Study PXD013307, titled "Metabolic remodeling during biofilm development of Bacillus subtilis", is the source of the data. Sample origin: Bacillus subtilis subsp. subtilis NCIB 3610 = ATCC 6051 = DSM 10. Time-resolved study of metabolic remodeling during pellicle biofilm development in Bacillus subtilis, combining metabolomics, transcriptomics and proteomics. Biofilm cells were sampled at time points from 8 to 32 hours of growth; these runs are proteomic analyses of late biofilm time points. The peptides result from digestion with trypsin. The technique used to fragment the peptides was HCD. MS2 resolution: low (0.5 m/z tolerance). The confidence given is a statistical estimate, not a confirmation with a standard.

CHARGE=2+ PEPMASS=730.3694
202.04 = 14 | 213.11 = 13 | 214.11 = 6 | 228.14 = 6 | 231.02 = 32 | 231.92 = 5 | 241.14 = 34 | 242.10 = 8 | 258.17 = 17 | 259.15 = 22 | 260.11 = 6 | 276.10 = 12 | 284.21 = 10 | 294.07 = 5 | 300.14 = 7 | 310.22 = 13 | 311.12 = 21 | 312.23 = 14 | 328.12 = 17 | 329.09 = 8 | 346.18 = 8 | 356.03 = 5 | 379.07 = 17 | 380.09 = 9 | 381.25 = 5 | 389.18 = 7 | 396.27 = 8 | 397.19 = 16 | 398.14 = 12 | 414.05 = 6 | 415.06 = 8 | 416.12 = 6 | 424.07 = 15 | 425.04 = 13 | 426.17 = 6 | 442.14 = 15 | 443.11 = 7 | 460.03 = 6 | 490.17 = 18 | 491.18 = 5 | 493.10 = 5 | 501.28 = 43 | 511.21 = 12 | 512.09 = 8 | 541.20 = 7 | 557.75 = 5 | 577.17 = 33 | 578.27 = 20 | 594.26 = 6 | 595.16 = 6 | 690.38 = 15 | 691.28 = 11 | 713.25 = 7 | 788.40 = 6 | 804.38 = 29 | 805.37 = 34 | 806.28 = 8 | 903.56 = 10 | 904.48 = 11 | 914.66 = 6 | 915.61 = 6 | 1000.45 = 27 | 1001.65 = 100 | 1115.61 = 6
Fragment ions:
a2: 231.02
b2-18: 241.14
b2 or y2-17: 259.15
y2: 276.10
b3-18: 328.12
y3: 389.18
b4-18: 442.14
b4: 460.03
y4: 490.17
y4+i: 491.18
y9^2: 501.28
y10^2: 557.75
y5: 577.17
y6: 690.38
y7: 804.38
y8: 903.56
y9: 1000.45
Potential peptides:
1. EESNPVNLSTLEK (almost certain)
PTMs: none
Organism: Bacillus subtilis
Observed mass: 1458.724 Da
Residues the ladder does not order: E1-S3, E12-K13